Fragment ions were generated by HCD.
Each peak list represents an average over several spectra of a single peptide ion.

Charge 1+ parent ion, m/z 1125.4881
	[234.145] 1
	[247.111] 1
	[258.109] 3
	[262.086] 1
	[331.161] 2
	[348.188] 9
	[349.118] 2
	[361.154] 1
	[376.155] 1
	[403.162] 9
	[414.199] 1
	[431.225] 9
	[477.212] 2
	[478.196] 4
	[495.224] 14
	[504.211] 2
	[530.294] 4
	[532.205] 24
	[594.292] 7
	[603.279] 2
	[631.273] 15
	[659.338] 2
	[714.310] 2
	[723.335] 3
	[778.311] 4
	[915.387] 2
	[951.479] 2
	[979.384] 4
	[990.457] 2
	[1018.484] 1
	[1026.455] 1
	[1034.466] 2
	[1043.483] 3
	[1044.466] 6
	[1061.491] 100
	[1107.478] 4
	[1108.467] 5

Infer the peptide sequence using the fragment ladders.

The 1+ precursor ion, m/z 1125.4881, has neutral mass 1124.481 Da.

Starting from water plus a proton (19.018), the y series reads from the C-terminus:
y2 234.145: +215.127 = a gap, perhaps K + S
y3 348.188: +114.043 = N
y4 495.224: +147.036 = M(+15.99)
y5 594.292: +99.068 = V
y6 723.335: +129.043 = E
Going from the last y ion to the whole peptide (MH+): 402.15 = unidentified residues

Series: b; read from: N-terminus; start: a proton (1.007):
b 403.162: +402.155 = unidentified residues
b 532.205: +129.043 = E
b 631.273: +99.068 = V
b 778.311: +147.038 = M(+15.99)
b 979.384: +201.073 = a gap, perhaps N + S
The last b ion falls 128.09 short of MH+ minus water, which corresponds to K

The complement of y 234.145 lies 87.03 from b 979.384: S

These steps get as far as (402.155 Da)EVM(+15.99)NSK, leaving the gaps open.

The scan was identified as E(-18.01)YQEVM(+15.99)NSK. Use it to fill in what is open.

Gap 402.155 -> E(-18.01)YQ (402.154)
Whole peptide: calculated 1124.481 Da, measured 1124.481.

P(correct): 0.99
Fragment matches: 1061.491 is prec-64, 532.205 is b4, 631.273 is b5, 495.224 is y4, 348.188 is y3, 431.225 is y4-64, 403.162 is b3, 594.292 is y5, 1108.467 is prec-17, 1107.478 is prec-18, 530.294 is y5-64, 979.384 is b8, 778.311 is b6, 478.196 is y4-17, 723.335 is y6, 258.109 is internal-QE, 915.387 is b8-64, 603.279 is a5, 659.338 is y6-64, 714.310 is b6-64, 349.118 is internal-M(+15.99)NS, 477.212 is y4-18, 504.211 is a4, 262.086 is internal-M(+15.99)N, 361.154 is internal-VM(+15.99)N, 234.145 is y2, 247.111 is a2, 376.155 is internal-EVM(+15.99)